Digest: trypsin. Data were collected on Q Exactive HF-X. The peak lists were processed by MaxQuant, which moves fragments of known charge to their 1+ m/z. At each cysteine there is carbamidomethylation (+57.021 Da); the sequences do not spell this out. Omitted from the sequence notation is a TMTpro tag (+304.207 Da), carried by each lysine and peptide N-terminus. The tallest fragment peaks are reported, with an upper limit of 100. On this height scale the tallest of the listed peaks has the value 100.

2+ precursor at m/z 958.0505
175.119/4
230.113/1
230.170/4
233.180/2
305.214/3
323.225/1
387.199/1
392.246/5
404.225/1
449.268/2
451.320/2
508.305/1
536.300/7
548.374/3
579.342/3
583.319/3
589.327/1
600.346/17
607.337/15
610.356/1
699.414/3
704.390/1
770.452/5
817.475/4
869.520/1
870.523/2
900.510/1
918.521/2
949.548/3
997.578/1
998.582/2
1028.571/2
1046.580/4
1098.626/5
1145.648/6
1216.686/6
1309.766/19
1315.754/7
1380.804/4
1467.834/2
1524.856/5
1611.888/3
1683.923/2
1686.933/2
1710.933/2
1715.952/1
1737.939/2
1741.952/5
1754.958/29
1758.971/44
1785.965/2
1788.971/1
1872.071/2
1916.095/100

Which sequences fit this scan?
{"SGSAPLTQVAVPVTQR": "very strong"}

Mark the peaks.
mz,ion
175.119,y1
404.225,y3
600.346,y5
699.414,y6
770.452,y7
869.520,y8
997.578,y9
1098.626,y10
392.246,b1
449.268,b2
536.300,b3
607.337,b4
704.390,b5
817.475,b6
918.521,b7
1046.580,b8
1145.648,b9
1216.686,b10
1315.754,b11
387.199,y3-NH3
583.319,y5-NH3
589.327,b4-H2O
900.510,b7-H2O
1028.571,b8-H2O
508.305,a3
579.342,a4
610.356,PLTQVA internal
305.214,cleaved tag